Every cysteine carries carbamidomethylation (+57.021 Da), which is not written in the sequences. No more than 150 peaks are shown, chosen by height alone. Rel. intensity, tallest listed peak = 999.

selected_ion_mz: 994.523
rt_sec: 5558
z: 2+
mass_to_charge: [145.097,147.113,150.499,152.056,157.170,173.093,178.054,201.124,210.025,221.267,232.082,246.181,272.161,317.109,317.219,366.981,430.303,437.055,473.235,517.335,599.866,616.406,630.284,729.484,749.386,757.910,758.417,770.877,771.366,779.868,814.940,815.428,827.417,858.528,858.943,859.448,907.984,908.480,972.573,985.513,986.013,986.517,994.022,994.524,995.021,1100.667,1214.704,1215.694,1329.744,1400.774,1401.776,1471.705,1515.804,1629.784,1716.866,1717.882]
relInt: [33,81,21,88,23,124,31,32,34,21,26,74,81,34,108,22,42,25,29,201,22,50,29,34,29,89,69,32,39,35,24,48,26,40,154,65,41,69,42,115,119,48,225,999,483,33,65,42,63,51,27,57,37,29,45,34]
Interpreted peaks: 145.097 -> a2, 147.113 -> y1, 173.093 -> b2, 201.124 -> int SL, 246.181 -> y2, 272.161 -> b3, 317.109 -> int SNN[Deamidated], 317.219 -> y3, 430.303 -> y4, 473.235 -> b5, 517.335 -> y5, 616.406 -> y6, 630.284 -> b12++, 729.484 -> y7, 771.366 -> b15-NH3++, 779.868 -> b15++, 815.428 -> y15++, 827.417 -> b16-H2O++, 858.528 -> y8, 858.943 -> y16++, 859.448 -> y16++ isotope, 908.480 -> y17++, 972.573 -> y9, 985.513 -> precursor-H2O++, 986.013 -> precursor-H2O++ isotope, 986.517 -> precursor-H2O++ 2nd isotope, 994.524 -> precursor++, 995.021 -> precursor++ isotope, 1100.667 -> y10, 1214.704 -> y11, 1329.744 -> y12, 1400.774 -> y13, 1401.776 -> y13 isotope, 1471.705 -> b14, 1515.804 -> y14, 1716.866 -> y16, 1717.882 -> y16 isotope
Interpretation: TAVSNN[Deamidated]ADNKNELVSLAVK
Estimated confidence: 0.95
Modified residues: deamidation on N6
Calculated mass: 1987.0222 Da
Cleavages seen: 17 of 18
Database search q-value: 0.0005
Taxon: Staphylococcus aureus
Residues whose order the peaks leave open: T1-A2

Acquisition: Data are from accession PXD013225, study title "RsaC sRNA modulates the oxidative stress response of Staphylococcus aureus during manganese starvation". The sample material stems from Staphylococcus aureus. Sample details: material: cytoplasmic proteins; method: label-free nanoLC-MS/MS. The digesting enzyme was trypsin.